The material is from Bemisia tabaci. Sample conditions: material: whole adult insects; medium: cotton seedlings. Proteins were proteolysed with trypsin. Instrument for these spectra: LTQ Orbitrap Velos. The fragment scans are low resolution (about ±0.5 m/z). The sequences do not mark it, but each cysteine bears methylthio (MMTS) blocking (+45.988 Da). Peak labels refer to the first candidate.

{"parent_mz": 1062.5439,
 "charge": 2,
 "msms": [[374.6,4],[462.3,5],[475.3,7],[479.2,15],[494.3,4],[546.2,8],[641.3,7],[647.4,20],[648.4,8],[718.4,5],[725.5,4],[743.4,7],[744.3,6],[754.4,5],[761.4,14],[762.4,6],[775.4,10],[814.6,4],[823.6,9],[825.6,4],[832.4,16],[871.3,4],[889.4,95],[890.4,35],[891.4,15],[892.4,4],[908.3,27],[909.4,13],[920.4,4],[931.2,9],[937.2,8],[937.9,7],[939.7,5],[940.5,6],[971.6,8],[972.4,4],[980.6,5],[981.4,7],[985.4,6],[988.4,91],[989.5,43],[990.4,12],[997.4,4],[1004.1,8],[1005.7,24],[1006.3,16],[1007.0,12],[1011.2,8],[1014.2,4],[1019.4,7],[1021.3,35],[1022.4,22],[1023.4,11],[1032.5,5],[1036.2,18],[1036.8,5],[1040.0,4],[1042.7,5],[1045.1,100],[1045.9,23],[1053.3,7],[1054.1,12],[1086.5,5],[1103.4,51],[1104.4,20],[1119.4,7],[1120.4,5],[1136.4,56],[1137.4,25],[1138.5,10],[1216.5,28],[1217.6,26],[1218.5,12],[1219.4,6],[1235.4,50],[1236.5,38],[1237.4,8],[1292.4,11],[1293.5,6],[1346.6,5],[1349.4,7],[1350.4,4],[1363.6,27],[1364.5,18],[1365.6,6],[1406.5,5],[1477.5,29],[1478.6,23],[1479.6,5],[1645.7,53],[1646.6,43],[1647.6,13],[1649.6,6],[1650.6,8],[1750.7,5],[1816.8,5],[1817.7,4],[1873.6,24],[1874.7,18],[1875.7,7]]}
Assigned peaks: 479.2 -> b5+; 546.2 -> y5+; 647.4 -> y6+ or b7+; 718.4 -> y7+; 761.4 -> b8+; 762.4 -> b8+ isotope; 775.4 -> y8+; 823.6 -> y17++; 832.4 -> y9+; 889.4 -> y10+; 890.4 -> y10+ isotope; 908.3 -> b9+; 909.4 -> b9+ isotope; 988.4 -> y11+; 989.5 -> y11+ isotope; 1006.3 -> y21++; 1021.3 -> b10+; 1022.4 -> b10+ isotope; 1086.5 -> y12-NH3+; 1103.4 -> y12+; 1104.4 -> y12+ isotope; 1119.4 -> b11-NH3+; 1120.4 -> b11-NH3+ isotope; 1136.4 -> b11+; 1137.4 -> b11+ isotope; 1216.5 -> y13+; 1217.6 -> y13+ isotope; 1235.4 -> b12+; 1236.5 -> b12+ isotope; 1292.4 -> b13+; 1293.5 -> b13+ isotope; 1346.6 -> y14-NH3+; 1349.4 -> b14+; 1350.4 -> b14+ isotope; 1363.6 -> y14+; 1364.5 -> y14+ isotope; 1406.5 -> b15+; 1477.5 -> b16+ or y15+; 1645.7 -> y17+; 1646.6 -> y17+ isotope; 1649.6 -> b18+; 1750.7 -> b19+; 1816.8 -> y19+; 1817.7 -> y19+ isotope
Rank 1: LHGGNPANFLDVGGGATATQVK
P(correct): 0.99
Modifications: none; Formula: C92H146N28O30; Theoretical neutral mass: 2123.0760 Da; Precursor error: -1.3 ppm; Explained intensity: 64%; Backbone bonds with an ion: 14 of 21; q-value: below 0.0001; Taxon: Bemisia tabaci; Measured neutral mass: 2123.073 Da; Order not shown by the fragments: H2-G3, G4-N5, P6-N8, A16-T17, Q20-K22